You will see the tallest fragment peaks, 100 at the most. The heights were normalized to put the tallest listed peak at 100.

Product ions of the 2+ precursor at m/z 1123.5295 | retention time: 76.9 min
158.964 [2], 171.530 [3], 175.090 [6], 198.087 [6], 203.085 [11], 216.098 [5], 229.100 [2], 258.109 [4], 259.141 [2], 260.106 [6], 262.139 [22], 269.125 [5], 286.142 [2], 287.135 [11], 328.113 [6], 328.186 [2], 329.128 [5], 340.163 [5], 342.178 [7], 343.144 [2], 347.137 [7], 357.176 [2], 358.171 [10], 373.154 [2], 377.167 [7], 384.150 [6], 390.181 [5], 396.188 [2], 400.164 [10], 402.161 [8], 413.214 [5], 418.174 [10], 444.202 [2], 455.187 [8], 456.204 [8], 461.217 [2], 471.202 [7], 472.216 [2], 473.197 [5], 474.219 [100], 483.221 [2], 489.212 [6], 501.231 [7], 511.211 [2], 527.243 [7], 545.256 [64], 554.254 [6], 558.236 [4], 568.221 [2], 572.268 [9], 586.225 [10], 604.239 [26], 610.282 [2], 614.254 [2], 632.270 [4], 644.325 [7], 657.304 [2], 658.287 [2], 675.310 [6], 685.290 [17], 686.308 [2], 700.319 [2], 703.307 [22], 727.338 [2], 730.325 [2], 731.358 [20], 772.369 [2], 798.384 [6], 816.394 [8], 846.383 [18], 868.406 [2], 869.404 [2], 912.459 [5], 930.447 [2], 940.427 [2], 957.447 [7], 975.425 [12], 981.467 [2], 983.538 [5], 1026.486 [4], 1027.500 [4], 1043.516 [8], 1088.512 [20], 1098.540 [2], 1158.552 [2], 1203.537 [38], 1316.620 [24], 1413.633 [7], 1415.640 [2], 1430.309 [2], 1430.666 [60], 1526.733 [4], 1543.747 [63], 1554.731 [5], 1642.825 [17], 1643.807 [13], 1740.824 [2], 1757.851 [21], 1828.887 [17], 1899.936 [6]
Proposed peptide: MAGSAADVINLDLEDSVAPDDK
Reliability: almost certain
Mods: none | Molecular formula: C93H152N24O38S | Theoretical neutral mass: 2245.0420 Da | Precursor error: +1.1 ppm | Share of listed intensity explained: 80% | Cleavages seen: 19 of 21 | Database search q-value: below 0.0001 | Taxon: Paracoccus denitrificans | Order taken from the database: M1-A2, D21-K22
Fragment annotation:
| m/z | ion |
|---|---|
| 175.090 | a(2)+ |
| 198.087 | internal AGS-H2O |
| 203.085 | b(2)+ |
| 216.098 | internal AGS |
| 258.109 | internal AAD |
| 260.106 | b(3)+ |
| 262.139 | y(2)+ |
| 286.142 | internal ADV |
| 287.135 | internal AGSA |
| 328.113 | internal PDD |
| 328.186 | internal DVI |
| 329.128 | b(4)-H2O+ |
| 347.137 | b(4)+ |
| 357.176 | internal AADV |
| 377.167 | y(3)+ |
| 390.181 | a(5)+ |
| 400.164 | b(5)-H2O+ |
| 418.174 | b(5)+ |
| 456.204 | y(4)-H2O+ |
| 461.217 | a(6)+ |
| 471.202 | b(6)-H2O+ |
| 474.219 | y(4)+ |
| 489.212 | b(6)+ |
| 527.243 | y(5)-H2O+ |
| 545.256 | y(5)+ |
| 586.225 | b(7)-H2O+ |
| 604.239 | b(7)+ |
| 644.325 | y(6)+ |
| 675.310 | a(8)+ |
| 685.290 | b(8)-H2O+ |
| 703.307 | b(8)+ |
| 731.358 | y(7)+ |
| 798.384 | b(9)-H2O+ |
| 816.394 | b(9)+ |
| 846.383 | y(8)+ |
| 975.425 | y(9)+ |
| 1026.486 | b(11)-NH3+ |
| 1043.516 | b(11)+ |
| 1088.512 | y(10)+ |
| 1158.552 | b(12)+ |
| 1203.537 | y(11)+ |
| 1316.620 | y(12)+ |
| 1413.633 | y(13)-NH3+ |
| 1430.666 | y(13)+ |
| 1526.733 | y(14)-NH3+ |
| 1543.747 | y(14)+ |
| 1642.825 | y(15)+ |
| 1740.824 | y(16)-NH3+ |
| 1757.851 | y(16)+ |
| 1828.887 | y(17)+ |

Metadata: This one is from Paracoccus denitrificans SD1. Enzyme: trypsin. These are HCD spectra acquired on Orbitrap Exploris 480.